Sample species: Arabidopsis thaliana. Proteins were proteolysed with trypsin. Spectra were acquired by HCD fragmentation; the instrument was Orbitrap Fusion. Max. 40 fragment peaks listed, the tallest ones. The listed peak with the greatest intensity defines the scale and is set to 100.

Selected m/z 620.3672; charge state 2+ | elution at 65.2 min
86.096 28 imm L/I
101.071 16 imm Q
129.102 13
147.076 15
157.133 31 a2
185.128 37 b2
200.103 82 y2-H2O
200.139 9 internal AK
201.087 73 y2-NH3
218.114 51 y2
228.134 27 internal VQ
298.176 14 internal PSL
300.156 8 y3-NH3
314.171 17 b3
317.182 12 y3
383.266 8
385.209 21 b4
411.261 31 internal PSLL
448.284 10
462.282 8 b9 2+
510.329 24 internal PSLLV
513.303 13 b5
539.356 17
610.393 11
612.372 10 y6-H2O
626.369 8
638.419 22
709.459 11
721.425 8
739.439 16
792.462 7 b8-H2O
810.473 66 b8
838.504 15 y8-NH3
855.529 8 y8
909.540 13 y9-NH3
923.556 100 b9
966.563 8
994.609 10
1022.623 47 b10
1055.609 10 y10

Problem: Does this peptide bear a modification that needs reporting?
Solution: Nope.

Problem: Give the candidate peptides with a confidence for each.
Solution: LAEAKPSLLVQA
Certainty: 99%
Other contenders: none close

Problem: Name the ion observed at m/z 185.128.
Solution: m/z 185.128: b2, the first 2 residues (LA), charge 1+.

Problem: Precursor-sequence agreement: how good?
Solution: Taking 620.3690 as the calculated m/z, the error equals -2.9 ppm.